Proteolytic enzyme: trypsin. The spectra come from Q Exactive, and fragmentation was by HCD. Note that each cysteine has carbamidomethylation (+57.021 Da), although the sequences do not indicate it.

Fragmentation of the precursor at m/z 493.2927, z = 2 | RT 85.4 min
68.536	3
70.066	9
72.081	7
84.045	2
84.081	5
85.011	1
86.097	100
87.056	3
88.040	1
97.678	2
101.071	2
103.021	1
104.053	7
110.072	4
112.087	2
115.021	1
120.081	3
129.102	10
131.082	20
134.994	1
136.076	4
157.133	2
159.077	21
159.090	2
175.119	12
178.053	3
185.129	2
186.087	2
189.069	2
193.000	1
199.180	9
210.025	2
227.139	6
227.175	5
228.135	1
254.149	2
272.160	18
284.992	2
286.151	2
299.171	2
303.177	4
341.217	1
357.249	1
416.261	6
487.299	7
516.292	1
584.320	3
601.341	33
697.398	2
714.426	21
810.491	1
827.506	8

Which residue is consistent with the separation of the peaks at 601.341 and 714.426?
The residue matching the gap of 113.085 is leucine or isoleucine (L/I), residue mass 113.084.

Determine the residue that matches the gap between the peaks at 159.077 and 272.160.
The residue mass of leucine or isoleucine (L/I) is 113.084, which matches the gap of 113.083.

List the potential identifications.
SALLNALQR
Certainty: 0.99
Alternatives: none in contention

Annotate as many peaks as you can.
imm. Q-NH3 84.045, imm. L/I 86.097, imm. N 87.056, imm. Q 101.071, imm. R-NH3 112.087, a2+ 131.082, int(AL-CO) 157.133, b2+ 159.077, y1+ 175.119, int(AL) 185.129, int(NA) 186.087, int(LL-CO) 199.180, int(LL) 227.175, int(LN) 228.135, b3-H2O+ 254.149, b3+ 272.160, y2-NH3+ 286.151, int(LNA) 299.171, y2+ 303.177, int(LLN) 341.217, y3+ 416.261, y4+ 487.299, y5-NH3+ 584.320, y5+ 601.341, y6-NH3+ 697.398, y6+ 714.426, y7+ 827.506

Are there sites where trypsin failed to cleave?
Missed sites: 0.

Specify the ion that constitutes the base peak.
The signal at m/z 86.097 is annotated imm. L/I: the immonium ion of leucine or isoleucine.

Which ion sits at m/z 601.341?
m/z 601.341 is assigned as y5+, that is, the last 5 residues (NALQR), charge 1+.

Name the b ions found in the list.
b2 and b3.